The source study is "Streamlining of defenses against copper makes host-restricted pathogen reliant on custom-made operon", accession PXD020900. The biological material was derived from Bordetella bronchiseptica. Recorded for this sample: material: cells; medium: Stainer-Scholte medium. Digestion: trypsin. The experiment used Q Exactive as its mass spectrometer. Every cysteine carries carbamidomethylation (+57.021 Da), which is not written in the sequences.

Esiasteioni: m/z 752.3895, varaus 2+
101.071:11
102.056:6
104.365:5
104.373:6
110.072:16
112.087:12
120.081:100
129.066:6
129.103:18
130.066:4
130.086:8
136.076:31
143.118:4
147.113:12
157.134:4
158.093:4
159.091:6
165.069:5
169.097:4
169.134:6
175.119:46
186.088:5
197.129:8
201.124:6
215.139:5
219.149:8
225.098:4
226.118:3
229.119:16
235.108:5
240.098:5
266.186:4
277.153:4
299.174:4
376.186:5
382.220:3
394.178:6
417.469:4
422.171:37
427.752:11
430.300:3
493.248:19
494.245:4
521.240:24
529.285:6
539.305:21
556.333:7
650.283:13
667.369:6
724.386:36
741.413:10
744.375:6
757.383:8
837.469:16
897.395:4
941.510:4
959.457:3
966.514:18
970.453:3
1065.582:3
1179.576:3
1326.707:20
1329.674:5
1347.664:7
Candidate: (-17.03)-QYFVEIGQPQRR
Estimated probability: 99%
Not ruled out: none in contention
PTMs: cyclisation to pyroglutamate on the N-terminus | Chemical formula: C68H102N20O19 | Matched intensity: 68% | From protein: Aminotransferase, class III (L490_3054, A0ABR4RB71) | Taxon: Bordetella bronchiseptica | Observed mass: 1502.764 Da
Ion assignments: 101.071 (imm Q), 102.056 (imm E), 112.087 (imm R-NH3), 120.081 (imm F), 136.076 (imm Y), 158.093 (y1-NH3), 175.119 (y1), 186.088 (internal-GQ), 201.124 (internal-VE-CO), 226.118 (internal-QP), 229.119 (internal-VE), 299.174 (internal-IGQ), 376.186 (internal-FVE), 382.220 (internal-PQR), 394.178 (a3), 422.171 (b3), 427.752 (y7++), 493.248 (a4), 521.240 (b4), 539.305 (y4-NH3), 556.333 (y4), 650.283 (b5), 667.369 (y5-NH3), 724.386 (y6-NH3), 741.413 (y6), 837.469 (y7-NH3), 966.514 (y8-NH3), 1065.582 (y9-NH3)